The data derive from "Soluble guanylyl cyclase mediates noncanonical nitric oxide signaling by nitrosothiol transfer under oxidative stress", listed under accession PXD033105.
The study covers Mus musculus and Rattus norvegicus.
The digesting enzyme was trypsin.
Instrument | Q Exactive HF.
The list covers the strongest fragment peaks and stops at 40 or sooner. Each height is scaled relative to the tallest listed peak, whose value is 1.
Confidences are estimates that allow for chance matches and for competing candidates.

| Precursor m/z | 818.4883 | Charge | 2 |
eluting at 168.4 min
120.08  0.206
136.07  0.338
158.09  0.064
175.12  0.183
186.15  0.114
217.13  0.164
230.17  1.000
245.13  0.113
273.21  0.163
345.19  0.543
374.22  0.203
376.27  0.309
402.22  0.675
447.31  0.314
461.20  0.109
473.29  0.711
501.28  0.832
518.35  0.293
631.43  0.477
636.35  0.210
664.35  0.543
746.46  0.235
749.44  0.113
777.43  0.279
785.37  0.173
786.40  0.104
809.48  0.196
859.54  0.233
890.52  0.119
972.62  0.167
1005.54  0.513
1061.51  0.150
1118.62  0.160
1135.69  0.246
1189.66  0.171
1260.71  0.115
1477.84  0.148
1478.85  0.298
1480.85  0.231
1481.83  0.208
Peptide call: (+229.16)-DGVYILDLAAK(+229.16)
Estimated confidence: high, 99%
Calculated monoisotopic mass: 1634.9649 Da
Precursor error: -1.7 ppm
Matched intensity: 79%
Order taken from the database: none
Explained peaks: imm Y 136.07 | intact tag 230.17 | b1 345.19 | a2 374.22 | y1 376.27 | b2 402.22 | y2 447.31 | a3 473.29 | b3 501.28 | y3 518.35 | y4 631.43 | a4 636.35 | b4 664.35 | y5 746.46 | a5 749.44 | b5 777.43 | precursor-H2O++ 809.48 | y6 859.54 | b6 890.52 | y7 972.62 | b7 1005.54 | b8 1118.62 | y8 1135.69 | b9 1189.66 | b10 1260.71